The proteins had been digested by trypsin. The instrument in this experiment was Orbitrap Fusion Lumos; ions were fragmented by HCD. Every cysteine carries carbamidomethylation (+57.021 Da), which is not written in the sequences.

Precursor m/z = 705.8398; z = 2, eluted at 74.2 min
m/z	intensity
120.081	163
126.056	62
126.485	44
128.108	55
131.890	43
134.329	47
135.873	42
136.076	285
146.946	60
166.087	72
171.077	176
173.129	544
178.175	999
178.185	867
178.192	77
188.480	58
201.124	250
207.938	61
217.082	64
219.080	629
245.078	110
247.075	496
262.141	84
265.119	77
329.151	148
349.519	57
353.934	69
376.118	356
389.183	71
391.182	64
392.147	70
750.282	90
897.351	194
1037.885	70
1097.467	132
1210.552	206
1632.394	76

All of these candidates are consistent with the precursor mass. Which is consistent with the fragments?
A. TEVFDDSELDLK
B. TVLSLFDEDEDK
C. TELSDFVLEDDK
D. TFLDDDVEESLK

The answer is B, TVLSLFDEDEDK. The b and y ion matches total 0 for A, 7 for B, 1 for C and 0 for D.

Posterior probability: 99%
Ions assigned:
- y2, 262.141
- y3, 391.182
- y6, 750.282
- y7, 897.351
- y9, 1097.467
- y10, 1210.552
- b2, 201.124
- a2, 173.129
- internal-FDE, 392.147
- imm. F, 120.081